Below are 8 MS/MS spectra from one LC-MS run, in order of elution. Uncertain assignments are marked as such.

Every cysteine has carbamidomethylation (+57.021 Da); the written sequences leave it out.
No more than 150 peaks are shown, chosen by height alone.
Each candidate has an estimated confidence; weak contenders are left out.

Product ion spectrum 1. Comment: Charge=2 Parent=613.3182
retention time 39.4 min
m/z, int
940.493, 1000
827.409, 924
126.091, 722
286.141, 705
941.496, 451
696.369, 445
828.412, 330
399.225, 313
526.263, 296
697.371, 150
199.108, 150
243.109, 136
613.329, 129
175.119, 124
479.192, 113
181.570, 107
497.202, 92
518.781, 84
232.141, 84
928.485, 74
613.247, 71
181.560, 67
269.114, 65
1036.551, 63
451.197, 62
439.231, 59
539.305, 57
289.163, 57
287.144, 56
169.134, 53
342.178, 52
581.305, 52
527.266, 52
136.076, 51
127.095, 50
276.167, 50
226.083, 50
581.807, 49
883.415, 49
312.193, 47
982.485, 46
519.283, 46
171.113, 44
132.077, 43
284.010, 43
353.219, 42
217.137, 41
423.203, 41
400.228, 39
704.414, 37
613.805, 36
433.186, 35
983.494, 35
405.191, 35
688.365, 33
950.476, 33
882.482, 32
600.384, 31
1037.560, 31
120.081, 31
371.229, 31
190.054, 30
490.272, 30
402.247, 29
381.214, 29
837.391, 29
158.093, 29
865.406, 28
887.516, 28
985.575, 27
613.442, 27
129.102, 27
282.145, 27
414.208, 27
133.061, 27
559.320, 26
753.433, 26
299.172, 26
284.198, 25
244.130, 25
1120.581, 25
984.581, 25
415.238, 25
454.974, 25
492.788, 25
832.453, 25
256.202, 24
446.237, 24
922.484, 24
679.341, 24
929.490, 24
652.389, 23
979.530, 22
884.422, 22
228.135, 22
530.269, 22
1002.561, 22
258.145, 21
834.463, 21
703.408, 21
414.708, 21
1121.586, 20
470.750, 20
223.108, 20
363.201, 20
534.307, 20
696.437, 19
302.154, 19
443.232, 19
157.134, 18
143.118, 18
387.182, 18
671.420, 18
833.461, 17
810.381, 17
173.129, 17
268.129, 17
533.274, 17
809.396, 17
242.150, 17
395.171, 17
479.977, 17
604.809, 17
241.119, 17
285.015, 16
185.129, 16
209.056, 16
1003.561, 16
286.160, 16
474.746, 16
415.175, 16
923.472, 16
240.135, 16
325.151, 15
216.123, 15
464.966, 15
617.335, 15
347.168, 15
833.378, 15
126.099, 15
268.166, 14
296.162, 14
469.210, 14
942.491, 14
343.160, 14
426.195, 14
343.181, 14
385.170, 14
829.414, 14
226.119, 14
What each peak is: 940.49 (y7); 827.41 (y6); 126.09 (imm K(ac)-NH3); 286.14 (b2); 941.50 (y7 M+1); 696.37 (y5); 828.41 (y6 M+1); 399.23 (b3); 526.26 (y4); 697.37 (y5 M+1); 175.12 (y1); 269.11 (b2-NH3); 439.23 (y3); 287.14 (b2 M+1); 342.18 (b5-NH3++); 527.27 (y4 M+1); 136.08 (imm Y); 127.10 (imm K(ac)-NH3 M+1); 276.17 (y2); 400.23 (b3 M+1); 371.23 (a3); 381.21 (b3-H2O); 158.09 (y1-NH3); 414.21 (y6++); 284.20 (internal-K[Acetyl]L); 415.24 (internal-K[Acetyl]LM); 256.20 (internal-K[Acetyl]L-CO); 922.48 (y7-H2O); 679.34 (y5-NH3); 530.27 (b4); 258.15 (a2); 414.71 (y6++ M+1); 470.75 (y7++); 302.15 (internal-MK[Acetyl]); 143.12 (imm K(ac)); 810.38 (y6-NH3); 268.13 (b2-H2O); 809.40 (y6-H2O); 604.81 (parent-NH3++); 923.47 (y7-NH3); 942.49 (y7 M+2); 829.41 (y6 M+2)
Best hit: DK[Acetyl]LMK[Acetyl]SYTR (prob. 90%)
Precursor error: +3.7 ppm
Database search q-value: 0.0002
Stretches of unproven order: D1-K2

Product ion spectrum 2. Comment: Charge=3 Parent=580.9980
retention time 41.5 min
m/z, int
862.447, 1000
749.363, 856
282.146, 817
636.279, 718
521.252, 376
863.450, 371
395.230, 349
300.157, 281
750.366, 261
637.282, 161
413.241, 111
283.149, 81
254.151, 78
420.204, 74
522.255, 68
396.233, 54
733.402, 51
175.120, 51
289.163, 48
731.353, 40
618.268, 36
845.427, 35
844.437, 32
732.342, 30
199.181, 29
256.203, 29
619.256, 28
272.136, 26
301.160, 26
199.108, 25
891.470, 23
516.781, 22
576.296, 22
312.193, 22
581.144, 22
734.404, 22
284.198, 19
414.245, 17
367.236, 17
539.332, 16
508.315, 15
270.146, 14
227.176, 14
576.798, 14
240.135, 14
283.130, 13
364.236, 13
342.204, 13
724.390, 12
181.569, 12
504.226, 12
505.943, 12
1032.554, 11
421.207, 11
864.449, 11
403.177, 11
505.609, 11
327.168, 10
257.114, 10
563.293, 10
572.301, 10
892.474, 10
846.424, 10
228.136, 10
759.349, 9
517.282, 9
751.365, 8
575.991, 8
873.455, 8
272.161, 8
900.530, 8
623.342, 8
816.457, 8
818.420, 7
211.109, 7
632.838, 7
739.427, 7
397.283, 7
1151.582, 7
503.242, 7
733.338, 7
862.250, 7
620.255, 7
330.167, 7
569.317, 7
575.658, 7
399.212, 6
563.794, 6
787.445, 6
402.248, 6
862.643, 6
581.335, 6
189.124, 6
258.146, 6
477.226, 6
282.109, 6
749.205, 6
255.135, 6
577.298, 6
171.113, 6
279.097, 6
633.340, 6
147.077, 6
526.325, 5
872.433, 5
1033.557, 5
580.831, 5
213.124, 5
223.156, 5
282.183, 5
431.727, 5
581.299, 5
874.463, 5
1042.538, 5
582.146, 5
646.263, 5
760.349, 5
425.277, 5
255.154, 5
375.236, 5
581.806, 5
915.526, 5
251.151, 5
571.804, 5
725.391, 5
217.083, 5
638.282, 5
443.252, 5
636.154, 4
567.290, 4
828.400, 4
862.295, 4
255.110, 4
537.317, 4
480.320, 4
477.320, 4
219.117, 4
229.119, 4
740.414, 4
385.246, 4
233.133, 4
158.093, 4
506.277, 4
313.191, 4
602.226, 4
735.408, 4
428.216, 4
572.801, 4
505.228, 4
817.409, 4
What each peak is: -
Best hit: not identified

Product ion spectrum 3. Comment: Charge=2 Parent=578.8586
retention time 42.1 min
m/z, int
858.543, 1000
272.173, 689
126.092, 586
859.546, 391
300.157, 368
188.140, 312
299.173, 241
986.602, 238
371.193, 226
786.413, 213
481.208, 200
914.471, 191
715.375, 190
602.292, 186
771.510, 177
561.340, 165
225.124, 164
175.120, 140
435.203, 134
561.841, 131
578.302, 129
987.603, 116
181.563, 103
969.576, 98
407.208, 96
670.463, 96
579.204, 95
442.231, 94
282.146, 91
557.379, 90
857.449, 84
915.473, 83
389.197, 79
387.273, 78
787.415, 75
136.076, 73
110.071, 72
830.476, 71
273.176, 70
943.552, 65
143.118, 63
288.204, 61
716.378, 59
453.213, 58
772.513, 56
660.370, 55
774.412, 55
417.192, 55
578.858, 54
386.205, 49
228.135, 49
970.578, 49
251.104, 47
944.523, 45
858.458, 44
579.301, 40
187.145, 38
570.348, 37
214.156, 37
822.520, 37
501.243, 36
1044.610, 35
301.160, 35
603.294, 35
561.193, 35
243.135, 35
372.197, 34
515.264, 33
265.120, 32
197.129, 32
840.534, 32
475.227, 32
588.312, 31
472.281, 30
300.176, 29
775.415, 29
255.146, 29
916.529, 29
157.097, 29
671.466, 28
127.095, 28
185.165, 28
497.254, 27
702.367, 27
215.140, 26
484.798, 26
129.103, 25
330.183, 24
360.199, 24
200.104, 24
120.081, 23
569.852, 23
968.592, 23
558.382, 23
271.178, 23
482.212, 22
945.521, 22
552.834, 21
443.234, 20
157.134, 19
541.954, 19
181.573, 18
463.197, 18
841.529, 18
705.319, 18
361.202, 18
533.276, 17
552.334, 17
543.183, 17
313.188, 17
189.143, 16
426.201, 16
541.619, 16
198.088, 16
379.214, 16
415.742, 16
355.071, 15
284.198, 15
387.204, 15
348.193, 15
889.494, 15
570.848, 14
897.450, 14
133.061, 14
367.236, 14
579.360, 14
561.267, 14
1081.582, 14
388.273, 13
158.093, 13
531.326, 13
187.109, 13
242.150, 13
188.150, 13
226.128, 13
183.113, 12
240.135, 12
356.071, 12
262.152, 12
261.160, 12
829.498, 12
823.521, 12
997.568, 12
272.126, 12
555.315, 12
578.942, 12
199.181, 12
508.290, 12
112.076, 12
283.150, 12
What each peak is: 858.54 (y7); 126.09 (imm K(ac)-NH3); 859.55 (y7 M+1); 299.17 (b2); 986.60 (y8); 771.51 (y6); 175.12 (y1); 987.60 (y8 M+1); 969.58 (y8-NH3); 670.46 (y5); 282.15 (b2-NH3); 557.38 (y4); 387.27 (y3); 143.12 (a1); 288.20 (y2); 772.51 (y6 M+1); 578.86 (parent++); 386.21 (b3); 970.58 (y8-NH3 M+1); 570.35 (parent-NH3++); 840.53 (y7-H2O); 472.28 (internal-STLK[Acetyl]); 300.18 (b2 M+1); 671.47 (y5 M+1); 127.10 (imm K(ac)-NH3 M+1); 484.80 (y8-H2O++); 569.85 (parent-H2O++); 968.59 (y8-H2O); 558.38 (y4 M+1); 271.18 (a2); 570.85 (parent-NH3++ M+1); 388.27 (y3 M+1); 158.09 (y1-NH3); 283.15 (b2-NH3 M+1)
Best hit: K[Acetyl]QSTLK[Acetyl]VLR (prob. 90%)
Precursor error: +4.4 ppm
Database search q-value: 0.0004
Stretches of unproven order: none

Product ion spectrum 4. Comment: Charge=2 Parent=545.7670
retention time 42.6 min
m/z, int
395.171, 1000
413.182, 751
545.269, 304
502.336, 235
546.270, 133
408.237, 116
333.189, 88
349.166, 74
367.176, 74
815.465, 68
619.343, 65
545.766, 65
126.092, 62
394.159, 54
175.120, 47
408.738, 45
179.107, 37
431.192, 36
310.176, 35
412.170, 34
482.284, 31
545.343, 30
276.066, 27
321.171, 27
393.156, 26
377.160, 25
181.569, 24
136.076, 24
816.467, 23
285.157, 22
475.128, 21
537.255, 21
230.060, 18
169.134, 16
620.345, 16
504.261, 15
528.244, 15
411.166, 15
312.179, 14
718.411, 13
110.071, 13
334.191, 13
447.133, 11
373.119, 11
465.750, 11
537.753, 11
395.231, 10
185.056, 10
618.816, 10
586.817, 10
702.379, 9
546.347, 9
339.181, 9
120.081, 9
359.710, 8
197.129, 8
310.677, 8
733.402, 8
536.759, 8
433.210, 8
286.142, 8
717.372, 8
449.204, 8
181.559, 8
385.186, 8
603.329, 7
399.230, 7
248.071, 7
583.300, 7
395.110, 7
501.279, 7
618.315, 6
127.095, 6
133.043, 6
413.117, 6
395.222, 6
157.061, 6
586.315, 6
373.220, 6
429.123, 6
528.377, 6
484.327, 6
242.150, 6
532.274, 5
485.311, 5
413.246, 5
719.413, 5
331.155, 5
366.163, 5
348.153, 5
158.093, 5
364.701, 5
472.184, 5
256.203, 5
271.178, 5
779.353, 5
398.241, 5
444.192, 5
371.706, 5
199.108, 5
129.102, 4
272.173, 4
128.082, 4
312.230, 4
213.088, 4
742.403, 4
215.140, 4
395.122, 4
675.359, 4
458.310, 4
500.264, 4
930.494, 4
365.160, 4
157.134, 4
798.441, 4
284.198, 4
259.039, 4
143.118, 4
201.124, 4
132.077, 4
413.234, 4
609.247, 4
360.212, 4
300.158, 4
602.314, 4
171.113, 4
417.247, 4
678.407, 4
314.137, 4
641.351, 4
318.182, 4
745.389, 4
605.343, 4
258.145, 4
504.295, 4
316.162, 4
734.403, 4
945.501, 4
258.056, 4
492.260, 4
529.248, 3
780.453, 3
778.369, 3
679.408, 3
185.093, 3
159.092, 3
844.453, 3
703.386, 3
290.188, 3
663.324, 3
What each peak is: 408.24 (y6++); 815.47 (y6); 619.34 (y4); 545.77 (parent++); 126.09 (imm K(ac)-NH3); 175.12 (y1); 408.74 (y6++ M+1); 310.18 (y4++); 482.28 (y3); 276.07 (b2); 816.47 (y6 M+1); 537.26 (parent-NH3++); 620.35 (y4 M+1); 312.18 (y2); 718.41 (y5); 110.07 (imm H); 373.12 (b3); 465.75 (y7++); 537.75 (parent-NH3++ M+1); 359.71 (y5++); 310.68 (y4++ M+1); 536.76 (parent-H2O++); 248.07 (a2); 127.10 (imm K(ac)-NH3 M+1); 133.04 (a1); 719.41 (y5 M+1); 158.09 (y1-NH3); 472.18 (b4); 779.35 (b6); 444.19 (a4); 930.49 (y7); 798.44 (y6-NH3); 143.12 (imm K(ac)); 609.25 (b5); 360.21 (y5++ M+1); 602.31 (y4-NH3); 258.06 (b2-H2O)
Best hit: CDPVHK[Acetyl]HR (prob. 90%)
Precursor error: +5.2 ppm
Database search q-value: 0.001
Stretches of unproven order: none

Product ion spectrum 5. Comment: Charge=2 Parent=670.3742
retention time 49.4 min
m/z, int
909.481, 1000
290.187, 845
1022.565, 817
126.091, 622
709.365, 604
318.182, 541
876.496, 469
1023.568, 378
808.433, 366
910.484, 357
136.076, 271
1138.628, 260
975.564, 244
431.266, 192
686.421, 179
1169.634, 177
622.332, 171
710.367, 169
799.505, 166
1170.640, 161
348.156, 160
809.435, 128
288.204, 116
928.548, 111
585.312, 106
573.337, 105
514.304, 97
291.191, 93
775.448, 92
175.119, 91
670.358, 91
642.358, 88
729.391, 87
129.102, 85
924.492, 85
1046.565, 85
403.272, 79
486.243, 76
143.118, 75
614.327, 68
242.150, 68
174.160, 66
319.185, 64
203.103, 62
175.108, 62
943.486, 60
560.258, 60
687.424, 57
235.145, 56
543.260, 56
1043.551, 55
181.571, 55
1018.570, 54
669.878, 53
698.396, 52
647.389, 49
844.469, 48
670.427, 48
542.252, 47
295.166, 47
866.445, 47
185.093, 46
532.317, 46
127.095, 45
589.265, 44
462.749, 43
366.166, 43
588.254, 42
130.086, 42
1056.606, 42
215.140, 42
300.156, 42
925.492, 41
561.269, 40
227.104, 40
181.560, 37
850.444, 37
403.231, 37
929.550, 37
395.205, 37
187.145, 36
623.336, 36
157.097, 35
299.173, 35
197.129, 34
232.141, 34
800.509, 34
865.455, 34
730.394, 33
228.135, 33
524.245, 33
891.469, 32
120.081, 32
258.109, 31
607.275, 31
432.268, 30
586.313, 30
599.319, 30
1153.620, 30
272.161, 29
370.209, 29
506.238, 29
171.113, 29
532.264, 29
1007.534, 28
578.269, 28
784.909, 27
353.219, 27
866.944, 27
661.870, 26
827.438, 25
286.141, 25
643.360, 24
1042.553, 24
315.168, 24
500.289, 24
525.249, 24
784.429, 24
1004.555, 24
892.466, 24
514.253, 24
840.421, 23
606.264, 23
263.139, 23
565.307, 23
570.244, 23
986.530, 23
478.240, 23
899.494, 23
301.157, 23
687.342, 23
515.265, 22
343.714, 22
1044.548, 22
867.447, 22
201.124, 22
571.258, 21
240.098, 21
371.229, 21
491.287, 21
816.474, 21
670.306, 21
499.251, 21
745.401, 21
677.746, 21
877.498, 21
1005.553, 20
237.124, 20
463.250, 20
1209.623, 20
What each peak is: 909.48 (y8); 290.19 (a2); 1022.57 (y9); 126.09 (imm K(ac)-NH3); 709.37 (y6); 318.18 (b2); 1023.57 (y9 M+1); 808.43 (y7); 910.48 (y8 M+1); 136.08 (imm Y); 431.27 (b3); 1169.63 (y10); 622.33 (y5); 710.37 (y6 M+1); 1170.64 (y10 M+1); 809.44 (y7 M+1); 514.30 (b4-H2O); 291.19 (a2 M+1); 175.12 (y1); 403.27 (a3); 143.12 (a1); 319.19 (b2 M+1); 532.32 (b4); 127.10 (imm K(ac)-NH3 M+1); 215.14 (internal-IT); 395.21 (y3); 187.15 (internal-IT-CO); 623.34 (y5 M+1); 197.13 (internal-IT-H2O); 232.14 (y2); 228.14 (internal-GK[Acetyl]); 891.47 (y8-H2O); 120.08 (imm F); 432.27 (b3 M+1); 315.17 (internal-SGK[Acetyl]); 1004.56 (y9-H2O); 892.47 (y8-H2O M+1); 565.31 (y4); 201.12 (internal-TV); 1005.55 (y9-H2O M+1)
Best hit: K[Acetyl]FITVSGK[Acetyl]YGR (prob. 90%)
Precursor error: +3.2 ppm
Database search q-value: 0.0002
Stretches of unproven order: none

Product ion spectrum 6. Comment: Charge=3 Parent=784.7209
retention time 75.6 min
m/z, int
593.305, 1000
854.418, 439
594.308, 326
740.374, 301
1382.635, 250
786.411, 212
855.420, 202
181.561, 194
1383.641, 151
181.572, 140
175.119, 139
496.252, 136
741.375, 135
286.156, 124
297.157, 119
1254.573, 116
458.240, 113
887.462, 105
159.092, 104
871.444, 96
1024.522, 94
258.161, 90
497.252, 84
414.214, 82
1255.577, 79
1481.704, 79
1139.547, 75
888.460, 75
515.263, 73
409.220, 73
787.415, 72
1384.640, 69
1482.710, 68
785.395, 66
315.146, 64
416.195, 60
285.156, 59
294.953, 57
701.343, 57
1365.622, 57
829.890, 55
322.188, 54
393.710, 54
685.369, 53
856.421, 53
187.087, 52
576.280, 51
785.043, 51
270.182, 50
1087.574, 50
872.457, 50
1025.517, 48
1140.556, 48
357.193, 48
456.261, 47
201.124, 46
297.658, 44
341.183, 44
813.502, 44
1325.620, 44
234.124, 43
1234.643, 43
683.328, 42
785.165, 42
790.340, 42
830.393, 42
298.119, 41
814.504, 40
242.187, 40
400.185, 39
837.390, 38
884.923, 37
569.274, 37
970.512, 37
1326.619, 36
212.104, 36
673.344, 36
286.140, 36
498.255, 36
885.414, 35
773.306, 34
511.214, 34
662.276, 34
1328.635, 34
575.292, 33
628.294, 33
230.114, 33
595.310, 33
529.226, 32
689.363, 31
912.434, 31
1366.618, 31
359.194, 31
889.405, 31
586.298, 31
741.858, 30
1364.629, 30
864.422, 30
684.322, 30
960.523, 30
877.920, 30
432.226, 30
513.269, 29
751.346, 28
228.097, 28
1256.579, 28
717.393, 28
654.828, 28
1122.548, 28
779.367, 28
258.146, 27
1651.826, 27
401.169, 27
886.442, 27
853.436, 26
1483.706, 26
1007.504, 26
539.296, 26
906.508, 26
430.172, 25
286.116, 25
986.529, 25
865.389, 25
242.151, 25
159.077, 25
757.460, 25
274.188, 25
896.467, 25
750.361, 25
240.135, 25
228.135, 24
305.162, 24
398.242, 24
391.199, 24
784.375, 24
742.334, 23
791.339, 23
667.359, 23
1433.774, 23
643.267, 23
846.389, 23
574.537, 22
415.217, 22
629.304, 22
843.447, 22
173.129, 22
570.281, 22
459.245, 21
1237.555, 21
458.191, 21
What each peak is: 593.31 (y5); 854.42 (y7); 594.31 (y5 M+1); 740.37 (y6); 1382.64 (y12); 855.42 (y7 M+1); 1383.64 (y12 M+1); 175.12 (y1); 496.25 (y4); 741.38 (y6 M+1); 286.16 (b2); 297.16 (y5++); 1254.57 (y10); 458.24 (internal-TWK[Acetyl]); 159.09 (imm W); 871.44 (b6); 1024.52 (y8); 258.16 (a2); 497.25 (y4 M+1); 414.21 (b3); 1255.58 (y10 M+1); 1481.70 (y13); 1139.55 (y9); 515.26 (b4); 409.22 (y3); 1384.64 (y12 M+2); 1482.71 (y13 M+1); 315.15 (internal-WQ); 416.20 (internal-WQT); 285.16 (internal-K[Acetyl]N); 701.34 (b5); 1365.62 (y12-NH3); 322.19 (y2); 856.42 (y7 M+2); 576.28 (y5-NH3); 270.18 (internal-K[Acetyl]V); 1025.52 (y8 M+1); 1140.56 (y9 M+1); 357.19 (internal-WK[Acetyl]); 456.26 (internal-WK[Acetyl]V); 297.66 (y5++ M+1); 1325.62 (y11); 683.33 (b5-H2O); 242.19 (internal-K[Acetyl]V-CO); 400.19 (internal-DK[Acetyl]N); 837.39 (y7-NH3); 970.51 (b7); 1326.62 (y11 M+1); 212.10 (internal-QT-H2O); 673.34 (a5); 286.14 (internal-DK[Acetyl]); 498.26 (y4 M+2); 1328.64 (b11); 575.29 (y5-H2O); 230.11 (internal-QT); 595.31 (y5 M+2); 1366.62 (y12-NH3 M+1); 586.30 (internal-QTWK[Acetyl]); 1364.63 (y12-H2O); 684.32 (b5-NH3); 432.23 (internal-K[Acetyl]NF); 1256.58 (y10 M+2); 258.15 (internal-DK[Acetyl]-CO); 401.17 (internal-DDK[Acetyl]); 853.44 (b6-H2O); 1483.71 (y13 M+2); 1007.50 (y8-NH3); 228.14 (internal-VGA); 305.16 (y2-NH3); 398.24 (internal-K[Acetyl]VGA); 415.22 (b3 M+1); 843.45 (a6); 459.25 (internal-TWK[Acetyl] M+1); 1237.56 (y10-NH3)
Best hit: VWQTWK[Acetyl]VGADDK[Acetyl]NFPSSFR (prob. 90%)
Precursor error: +3.1 ppm
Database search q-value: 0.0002
Stretches of unproven order: V1-W2

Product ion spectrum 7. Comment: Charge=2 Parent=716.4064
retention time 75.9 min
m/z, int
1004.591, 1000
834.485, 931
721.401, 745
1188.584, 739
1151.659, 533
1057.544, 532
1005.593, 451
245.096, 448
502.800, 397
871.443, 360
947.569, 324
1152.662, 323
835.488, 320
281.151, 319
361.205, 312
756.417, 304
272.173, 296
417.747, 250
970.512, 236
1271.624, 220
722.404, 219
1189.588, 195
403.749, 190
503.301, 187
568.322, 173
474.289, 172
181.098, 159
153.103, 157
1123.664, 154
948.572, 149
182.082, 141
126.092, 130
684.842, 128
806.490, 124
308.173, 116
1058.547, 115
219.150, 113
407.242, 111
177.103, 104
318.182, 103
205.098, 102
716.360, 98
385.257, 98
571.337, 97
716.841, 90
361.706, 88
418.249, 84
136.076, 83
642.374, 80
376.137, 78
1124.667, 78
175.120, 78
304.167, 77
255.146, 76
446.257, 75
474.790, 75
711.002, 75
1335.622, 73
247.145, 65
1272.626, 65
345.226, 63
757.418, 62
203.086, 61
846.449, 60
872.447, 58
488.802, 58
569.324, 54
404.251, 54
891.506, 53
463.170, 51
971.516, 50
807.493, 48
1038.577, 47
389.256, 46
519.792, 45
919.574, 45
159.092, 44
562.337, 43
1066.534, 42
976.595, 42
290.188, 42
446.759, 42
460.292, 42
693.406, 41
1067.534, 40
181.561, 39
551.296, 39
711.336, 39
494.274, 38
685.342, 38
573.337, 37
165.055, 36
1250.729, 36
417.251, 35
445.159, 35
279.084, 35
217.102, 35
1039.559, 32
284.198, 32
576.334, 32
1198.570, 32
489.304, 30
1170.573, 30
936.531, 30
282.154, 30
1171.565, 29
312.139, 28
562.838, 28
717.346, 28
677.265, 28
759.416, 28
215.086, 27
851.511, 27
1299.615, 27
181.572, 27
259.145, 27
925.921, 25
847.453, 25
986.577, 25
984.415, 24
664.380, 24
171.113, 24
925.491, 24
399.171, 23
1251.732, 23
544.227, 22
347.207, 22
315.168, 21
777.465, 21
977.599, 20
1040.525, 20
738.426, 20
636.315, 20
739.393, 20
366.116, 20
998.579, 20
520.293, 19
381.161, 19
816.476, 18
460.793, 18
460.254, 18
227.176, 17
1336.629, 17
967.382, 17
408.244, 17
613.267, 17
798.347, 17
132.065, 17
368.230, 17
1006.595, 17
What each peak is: 1004.59 (b9); 834.49 (b7); 721.40 (b6); 1151.66 (b10); 1005.59 (b9 M+1); 502.80 (b9++); 947.57 (b8); 1152.66 (b10 M+1); 835.49 (b7 M+1); 281.15 (y2); 361.21 (b6++); 417.75 (b7++); 722.40 (b6 M+1); 503.30 (b9++ M+1); 474.29 (b8++); 1123.66 (a10); 948.57 (b8 M+1); 182.08 (y1); 126.09 (imm K(ac)-NH3); 806.49 (a7); 308.17 (b2); 219.15 (internal-FV-CO); 407.24 (b3); 177.10 (internal-GF-CO); 318.18 (internal-LGF); 205.10 (internal-GF); 361.71 (b6++ M+1); 418.25 (b7++ M+1); 136.08 (imm Y); 1124.67 (a10 M+1); 304.17 (internal-GFV); 474.79 (b8++ M+1); 247.15 (internal-FV); 807.49 (a7 M+1); 919.57 (a8); 976.60 (a9); 693.41 (a6); 551.30 (b5); 494.27 (b4); 1250.73 (b11); 417.25 (internal-LGFV); 284.20 (internal-K[Acetyl]I); 576.33 (b10++); 282.15 (y2 M+1); 986.58 (b9-H2O); 171.11 (internal-LG); 1251.73 (b11 M+1); 315.17 (internal-SGK[Acetyl]); 977.60 (a9 M+1); 816.48 (b7-H2O); 227.18 (internal-IL); 408.24 (b3 M+1); 1006.60 (b9 M+2)
Best hit: K[Acetyl]HVSGK[Acetyl]ILGFVY (prob. 90%)
Precursor error: +4.2 ppm
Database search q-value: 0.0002
Stretches of unproven order: K1-H2

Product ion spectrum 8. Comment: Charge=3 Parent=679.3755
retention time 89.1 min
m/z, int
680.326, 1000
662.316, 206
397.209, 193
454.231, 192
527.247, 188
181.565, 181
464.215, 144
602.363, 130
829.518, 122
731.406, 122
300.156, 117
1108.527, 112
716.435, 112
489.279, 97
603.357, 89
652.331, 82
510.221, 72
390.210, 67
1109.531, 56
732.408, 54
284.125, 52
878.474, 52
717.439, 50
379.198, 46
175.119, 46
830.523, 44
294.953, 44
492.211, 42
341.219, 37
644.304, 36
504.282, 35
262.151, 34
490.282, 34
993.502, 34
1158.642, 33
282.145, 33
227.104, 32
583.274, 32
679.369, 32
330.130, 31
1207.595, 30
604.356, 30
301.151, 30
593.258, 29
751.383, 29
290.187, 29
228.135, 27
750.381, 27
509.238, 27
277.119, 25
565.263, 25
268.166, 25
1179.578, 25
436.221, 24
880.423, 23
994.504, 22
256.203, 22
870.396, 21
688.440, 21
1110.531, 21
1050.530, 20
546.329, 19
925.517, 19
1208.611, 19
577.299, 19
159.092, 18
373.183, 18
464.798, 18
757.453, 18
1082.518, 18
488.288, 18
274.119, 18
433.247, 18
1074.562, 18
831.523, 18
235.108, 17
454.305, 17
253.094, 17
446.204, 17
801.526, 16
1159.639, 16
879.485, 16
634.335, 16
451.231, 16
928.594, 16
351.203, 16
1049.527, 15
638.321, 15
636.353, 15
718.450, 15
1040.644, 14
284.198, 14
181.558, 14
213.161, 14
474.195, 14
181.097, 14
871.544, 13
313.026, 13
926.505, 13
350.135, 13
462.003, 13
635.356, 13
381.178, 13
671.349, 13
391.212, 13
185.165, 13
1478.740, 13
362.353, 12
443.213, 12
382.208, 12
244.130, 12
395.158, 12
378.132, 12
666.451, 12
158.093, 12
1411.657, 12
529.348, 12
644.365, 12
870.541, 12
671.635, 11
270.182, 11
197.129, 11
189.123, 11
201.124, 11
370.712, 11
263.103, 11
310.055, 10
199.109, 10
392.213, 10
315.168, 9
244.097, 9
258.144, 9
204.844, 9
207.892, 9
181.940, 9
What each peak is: 602.36 (y5); 829.52 (b6); 731.41 (y6); 1108.53 (y9); 716.44 (b5); 489.28 (y4); 603.36 (b4); 652.33 (y11-NH3++); 390.21 (y3); 1109.53 (y9 M+1); 732.41 (y6 M+1); 878.47 (y7); 717.44 (b5 M+1); 175.12 (y1); 830.52 (b6 M+1); 341.22 (b2); 504.28 (b3); 262.15 (y2); 490.28 (y4 M+1); 993.50 (y8); 1158.64 (b9); 330.13 (internal-VDD); 1207.60 (y10); 604.36 (b4 M+1); 994.50 (y8 M+1); 688.44 (a5); 1110.53 (y9 M+2); 546.33 (internal-K[Acetyl]YVL); 373.18 (y3-NH3); 464.80 (b7++); 433.25 (internal-K[Acetyl]YV); 831.52 (b6 M+2); 801.53 (a6); 1159.64 (b9 M+1); 879.49 (y7 M+1); 928.59 (b7); 391.21 (y3 M+1); 443.21 (internal-LVDD); 244.13 (b3-NH3++); 378.13 (internal-DDF); 158.09 (y1-NH3); 315.17 (internal-VQS)
Best hit: K[Acetyl]K[Acetyl]YVLLVDDFELVQSR (prob. 85%)
Precursor error: +2.8 ppm
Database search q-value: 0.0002
Stretches of unproven order: none

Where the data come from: Organism of origin: Saccharomyces cerevisiae. Enzymatic digestion was performed using trypsin. For these measurements the instrument was Orbitrap Eclipse and fragmentation was done by HCD.